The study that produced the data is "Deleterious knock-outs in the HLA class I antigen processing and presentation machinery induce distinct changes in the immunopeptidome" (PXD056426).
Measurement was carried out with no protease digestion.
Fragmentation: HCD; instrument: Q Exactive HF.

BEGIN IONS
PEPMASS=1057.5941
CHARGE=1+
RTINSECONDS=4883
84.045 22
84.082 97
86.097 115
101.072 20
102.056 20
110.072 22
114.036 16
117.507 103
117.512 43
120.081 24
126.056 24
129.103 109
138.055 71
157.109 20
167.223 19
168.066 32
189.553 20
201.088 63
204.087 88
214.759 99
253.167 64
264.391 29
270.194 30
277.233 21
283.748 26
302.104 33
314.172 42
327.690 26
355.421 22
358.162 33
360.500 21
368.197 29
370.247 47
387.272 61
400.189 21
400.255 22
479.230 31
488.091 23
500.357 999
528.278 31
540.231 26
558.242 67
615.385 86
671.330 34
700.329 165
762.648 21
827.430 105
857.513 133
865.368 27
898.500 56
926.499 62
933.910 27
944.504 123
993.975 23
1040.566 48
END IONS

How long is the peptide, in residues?
Residue count: 9.

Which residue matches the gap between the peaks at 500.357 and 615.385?
Taking the difference yields 115.028, in agreement with aspartate (D), residue mass 115.027.

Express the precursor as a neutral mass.
A neutral mass of 1056.587 Da follows from (m/z − 1.00728) × 1.

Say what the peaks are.
y4: 500.357
y7: 857.513
L/I immonium: 86.097
b7: 827.430
y5: 615.385
b5: 558.242
b2: 201.088
b8: 926.499
y3: 387.272
a8: 898.500
precursor-NH3: 1040.566
b3: 314.172
b6: 671.330
internal-IED: 358.162
internal-IR: 270.194
b5-H2O: 540.231
E-H2O immonium: 84.045
E immonium: 102.056

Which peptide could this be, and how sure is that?
AEIEDIRVL
Match confidence: confident, 99%

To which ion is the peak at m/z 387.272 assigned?
Peak at m/z 387.272, assigned y3: the last 3 residues (RVL), charge 1+.

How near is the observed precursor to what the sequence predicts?
Using the theoretical m/z of 1057.5888, one obtains an error of +5.0 ppm.

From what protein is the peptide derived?
Kinesin-like protein KIF20B (KIF20B, Q96Q89), residues 872 to 880.

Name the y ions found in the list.
y3, y4, y5 and y7.